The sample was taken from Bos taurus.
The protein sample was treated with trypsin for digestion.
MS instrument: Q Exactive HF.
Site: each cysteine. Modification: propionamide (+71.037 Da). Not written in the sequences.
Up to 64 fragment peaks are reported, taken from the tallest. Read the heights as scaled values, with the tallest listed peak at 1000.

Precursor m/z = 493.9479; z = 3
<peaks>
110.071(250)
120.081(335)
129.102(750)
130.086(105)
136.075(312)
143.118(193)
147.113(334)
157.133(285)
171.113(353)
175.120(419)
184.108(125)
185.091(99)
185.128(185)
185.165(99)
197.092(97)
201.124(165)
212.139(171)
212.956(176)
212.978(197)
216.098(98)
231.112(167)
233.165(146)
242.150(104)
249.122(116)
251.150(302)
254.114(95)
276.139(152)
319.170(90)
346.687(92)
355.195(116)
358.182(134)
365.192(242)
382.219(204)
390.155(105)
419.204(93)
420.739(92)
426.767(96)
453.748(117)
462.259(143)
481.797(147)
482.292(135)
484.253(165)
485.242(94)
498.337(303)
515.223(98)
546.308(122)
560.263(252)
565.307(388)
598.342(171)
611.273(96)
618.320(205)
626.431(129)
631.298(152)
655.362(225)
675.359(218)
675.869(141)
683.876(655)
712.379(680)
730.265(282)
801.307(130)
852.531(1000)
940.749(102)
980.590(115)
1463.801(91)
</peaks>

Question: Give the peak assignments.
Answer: [(175.12, "y1 +R"), (498.34, "y4 +PLI"), (626.43, "y5 +K"), (852.53, "y7 +PE"), (426.77, "y7 2+"), (980.59, "y8 +Q"), (598.34, "y10 2+ +SQ"), (655.36, "y11 2+ +N"), (683.88, "y12 2+ +G"), (171.11, "b2 +LG"), (481.80, "y8-H2O 2+"), (482.29, "y8-NH3 2+"), (546.31, "y9-NH3 2+"), (675.36, "y12-NH3 2+"), (611.27, "b6-NH3"), (143.12, "a2"), (355.20, "int. PEK")]

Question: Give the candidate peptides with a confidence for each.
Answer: LGNSQQPEKPLIR - 0.99

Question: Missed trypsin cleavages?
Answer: The peptide contains none.

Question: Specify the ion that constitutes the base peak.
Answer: At m/z 852.531 the ion is y7, which denotes the last 7 residues (PEKPLIR), charge 1+.

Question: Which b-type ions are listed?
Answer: b2.

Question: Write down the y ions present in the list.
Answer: y1, y4, y5, y7, y8, y10, y11 and y12.